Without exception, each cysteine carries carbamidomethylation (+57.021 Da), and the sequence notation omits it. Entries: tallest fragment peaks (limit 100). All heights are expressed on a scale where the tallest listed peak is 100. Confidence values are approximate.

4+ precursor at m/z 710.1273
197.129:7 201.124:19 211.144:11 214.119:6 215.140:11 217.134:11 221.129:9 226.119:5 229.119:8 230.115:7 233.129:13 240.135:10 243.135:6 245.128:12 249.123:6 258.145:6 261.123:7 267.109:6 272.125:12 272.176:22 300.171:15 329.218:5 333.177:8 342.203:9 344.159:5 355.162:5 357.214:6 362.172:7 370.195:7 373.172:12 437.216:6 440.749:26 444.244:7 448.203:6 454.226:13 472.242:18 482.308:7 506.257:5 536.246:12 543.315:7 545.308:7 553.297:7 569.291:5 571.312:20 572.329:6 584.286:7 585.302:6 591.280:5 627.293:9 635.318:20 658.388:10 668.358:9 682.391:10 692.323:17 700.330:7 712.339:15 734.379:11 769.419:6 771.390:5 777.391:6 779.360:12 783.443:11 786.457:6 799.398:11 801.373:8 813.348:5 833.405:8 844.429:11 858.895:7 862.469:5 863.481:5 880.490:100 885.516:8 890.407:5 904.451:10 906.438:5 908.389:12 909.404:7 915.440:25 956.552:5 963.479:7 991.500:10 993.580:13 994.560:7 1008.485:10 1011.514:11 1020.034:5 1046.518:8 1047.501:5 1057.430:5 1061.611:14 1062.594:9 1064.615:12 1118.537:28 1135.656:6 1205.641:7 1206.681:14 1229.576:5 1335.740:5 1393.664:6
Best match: VTGVDVPMPYTQTLEAAALPTAEHVVK
Confidence: 0.99
PTMs: none
Elemental formula: C127H205N31O40S
Calculated monoisotopic mass: 2836.4681 Da
Mass error: +4.2 ppm
Share of listed intensity explained: 44%
Bond coverage: 16 of 26
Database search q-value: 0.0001
Neutral mass: 2836.480 Da
Residues whose order the peaks leave open: V1-T2, P9-L14, A22-E23, H24-K27
Explained peaks:
m/z 201.124: b2
m/z 214.119: AAA internal
m/z 240.135: b3-H2O
m/z 258.145: b3
m/z 272.125: GVD internal
m/z 329.218: a4
m/z 344.159: PYT-H2O internal
m/z 357.214: b4
m/z 362.172: PYT internal
m/z 373.172: TGVD internal
m/z 437.216: AEHV internal
m/z 440.749: y8++
m/z 444.244: a5
m/z 454.226: b5-H2O
m/z 472.242: b5
m/z 482.308: y4
m/z 536.246: PTAEH internal
m/z 543.315: a6
m/z 553.297: b6-H2O
m/z 571.312: b6
m/z 591.280: PYTQT internal
m/z 635.318: PTAEHV internal
m/z 668.358: b7
m/z 682.391: y6
m/z 783.443: y7
m/z 799.398: b8
m/z 862.469: y8-H2O
m/z 880.490: y8
m/z 993.580: y9
m/z 1011.514: y19-NH3++
m/z 1020.034: y19++
m/z 1064.615: y10
m/z 1135.656: y11
m/z 1206.681: y12
m/z 1335.740: y13

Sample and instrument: Protease used: trypsin. Peptides were fragmented with HCD.